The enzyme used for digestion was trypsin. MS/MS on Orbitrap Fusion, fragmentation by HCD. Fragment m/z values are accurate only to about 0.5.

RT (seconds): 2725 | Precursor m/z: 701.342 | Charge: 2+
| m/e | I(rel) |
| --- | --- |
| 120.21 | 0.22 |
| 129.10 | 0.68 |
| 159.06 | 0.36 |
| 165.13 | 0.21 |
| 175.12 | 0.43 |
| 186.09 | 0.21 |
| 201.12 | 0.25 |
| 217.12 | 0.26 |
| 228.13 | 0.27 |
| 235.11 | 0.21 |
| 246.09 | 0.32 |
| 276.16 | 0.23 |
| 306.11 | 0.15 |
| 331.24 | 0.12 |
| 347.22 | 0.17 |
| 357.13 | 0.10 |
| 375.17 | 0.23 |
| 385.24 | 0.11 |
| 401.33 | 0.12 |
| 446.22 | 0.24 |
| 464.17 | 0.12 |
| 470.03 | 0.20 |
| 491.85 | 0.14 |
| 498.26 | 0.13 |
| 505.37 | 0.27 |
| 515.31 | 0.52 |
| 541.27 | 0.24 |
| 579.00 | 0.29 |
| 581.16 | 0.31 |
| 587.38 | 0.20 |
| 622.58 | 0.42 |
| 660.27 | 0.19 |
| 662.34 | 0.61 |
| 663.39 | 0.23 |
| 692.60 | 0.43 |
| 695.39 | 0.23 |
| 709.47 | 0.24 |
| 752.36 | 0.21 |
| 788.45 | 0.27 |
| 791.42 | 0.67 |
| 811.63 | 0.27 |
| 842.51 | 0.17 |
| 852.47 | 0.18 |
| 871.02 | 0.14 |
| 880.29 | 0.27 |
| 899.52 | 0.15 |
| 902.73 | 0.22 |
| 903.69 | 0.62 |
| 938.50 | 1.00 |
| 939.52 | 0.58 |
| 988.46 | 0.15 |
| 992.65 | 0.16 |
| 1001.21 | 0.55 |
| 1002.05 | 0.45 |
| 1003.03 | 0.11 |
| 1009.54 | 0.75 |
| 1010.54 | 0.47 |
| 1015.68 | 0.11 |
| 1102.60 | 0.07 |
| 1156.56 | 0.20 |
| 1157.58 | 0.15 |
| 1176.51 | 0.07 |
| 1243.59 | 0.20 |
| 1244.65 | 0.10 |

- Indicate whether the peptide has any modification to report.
  None.

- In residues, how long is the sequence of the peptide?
  Residues: 12.

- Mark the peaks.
  175.12 (y1) | 515.31 (y4) | 662.34 (y5) | 791.42 (y6) | 938.50 (y7) | 470.03 (y7++) | 1009.54 (y8) | 505.37 (y8++) | 1156.56 (y9) | 579.00 (y9++) | 1243.59 (y10) | 622.58 (y10++) | 159.06 (b2) | 246.09 (b3) | 464.17 (b5) | 498.26 (y4-NH3) | 228.13 (b3-H2O) | 375.17 (b4-H2O) | 446.22 (b5-H2O) | 692.60 (parent-H2O++) | 120.21 (imm F) | 663.39 (y5 M+1) | 939.52 (y7 M+1) | 1010.54 (y8 M+1) | 1157.58 (y9 M+1) | 1244.65 (y10 M+1)

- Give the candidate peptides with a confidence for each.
  SASFAFEFPKDR
Estimated probability: 0.99
Other contenders: none found

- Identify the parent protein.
  Inactive tyrosine-protein kinase PRAG1 (Prag1, Q571I4), residues 669 to 680.

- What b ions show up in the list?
  b2, b3 and b5.

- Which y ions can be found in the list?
  y1, y4, y5, y6, y7, y8, y9 and y10.